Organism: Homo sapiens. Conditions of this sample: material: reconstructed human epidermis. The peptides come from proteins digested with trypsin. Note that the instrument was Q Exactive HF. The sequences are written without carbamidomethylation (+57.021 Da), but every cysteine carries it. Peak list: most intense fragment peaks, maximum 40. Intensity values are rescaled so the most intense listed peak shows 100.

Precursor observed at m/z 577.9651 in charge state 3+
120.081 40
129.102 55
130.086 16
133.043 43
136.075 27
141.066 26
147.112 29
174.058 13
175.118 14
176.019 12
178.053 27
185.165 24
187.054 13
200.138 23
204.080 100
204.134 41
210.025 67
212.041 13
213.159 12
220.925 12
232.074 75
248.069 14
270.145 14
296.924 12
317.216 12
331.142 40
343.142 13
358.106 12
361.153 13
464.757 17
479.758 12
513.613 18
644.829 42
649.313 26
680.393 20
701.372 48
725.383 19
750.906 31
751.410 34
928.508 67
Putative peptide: CAVLSCLPKEEQIGK
Estimated confidence: very high
Theoretical neutral mass: 1730.8695 Da
Bonds covered: 7 of 14
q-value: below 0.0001
Protein match: Beta-defensin 103 (DEFB103A, P81534)
Residues: 40-54
Stretches of unproven order: C1-A2, S5-L7, P8-Q12
Ions assigned:
mz,ion
204.080,a(2)
232.074,b(2)
928.508,y(8)
129.102,y(1)-H2O
701.372,y(12) 2+
133.043,a(1)
644.829,y(11) 2+
204.134,y(2)
331.142,b(3)
751.410,y(13) 2+ isotope
750.906,y(13) 2+
147.112,y(1)
185.165,int. VL-CO
725.383,int. PKEEQI
464.757,y(8) 2+
130.086,y(1)-NH3
248.069,int. SC
361.153,int. LSC
343.142,int. LSC-H2O
317.216,y(3)
213.159,int. VL